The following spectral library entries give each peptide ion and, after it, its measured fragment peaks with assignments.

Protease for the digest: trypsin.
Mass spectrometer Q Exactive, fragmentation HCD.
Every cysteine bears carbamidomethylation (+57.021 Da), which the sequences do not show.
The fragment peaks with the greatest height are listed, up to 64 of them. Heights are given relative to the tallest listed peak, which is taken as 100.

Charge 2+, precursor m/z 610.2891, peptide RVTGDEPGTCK
mz 86.097 intens 3
mz 96.773 intens 8
mz 110.071 intens 3
mz 129.102 intens 34 <y1-H2O>
mz 130.086 intens 11 <y1-NH3>
mz 133.043 intens 15 <imm(C(cam))>
mz 136.075 intens 16
mz 147.112 intens 24 <y1>
mz 152.056 intens 12
mz 157.108 intens 5
mz 158.092 intens 3
mz 159.075 intens 3 <int(TG)>
mz 175.118 intens 18
mz 192.014 intens 3
mz 207.093 intens 3
mz 207.112 intens 40
mz 210.027 intens 5
mz 213.086 intens 3
mz 235.107 intens 6
mz 238.117 intens 3
mz 274.653 intens 10
mz 289.132 intens 7 <y2-H2O>
mz 307.142 intens 38 <y2>
mz 355.068 intens 8
mz 371.689 intens 30
mz 380.694 intens 100
mz 382.206 intens 3
mz 400.222 intens 3
mz 408.190 intens 8 <y3>
mz 411.242 intens 3
mz 462.224 intens 8
mz 469.200 intens 3
mz 471.758 intens 21
mz 496.246 intens 6
mz 497.744 intens 38
mz 529.270 intens 49 <b5>
mz 544.249 intens 7 <y5-H2O>
mz 548.309 intens 11
mz 557.268 intens 9
mz 562.262 intens 54 <y5>
mz 564.782 intens 11
mz 579.262 intens 7
mz 588.272 intens 9
mz 592.281 intens 16
mz 592.769 intens 7
mz 593.277 intens 12
mz 601.282 intens 61 <parent-H2O++>
mz 630.316 intens 6 <a6>
mz 658.312 intens 65 <b6>
mz 663.329 intens 5
mz 673.294 intens 9 <y6-H2O>
mz 691.304 intens 15 <y6>
mz 730.456 intens 3
mz 760.380 intens 41
mz 812.377 intens 14 <b8>
mz 869.405 intens 7
mz 885.436 intens 6 <a9>
mz 895.413 intens 9 <b9-H2O>
mz 913.432 intens 26 <b9>
mz 917.419 intens 7
mz 918.420 intens 11
mz 1045.447 intens 6 <y10-H2O>
mz 1073.467 intens 11 <b10>
mz 1091.474 intens 10
Confidence: confident, 99%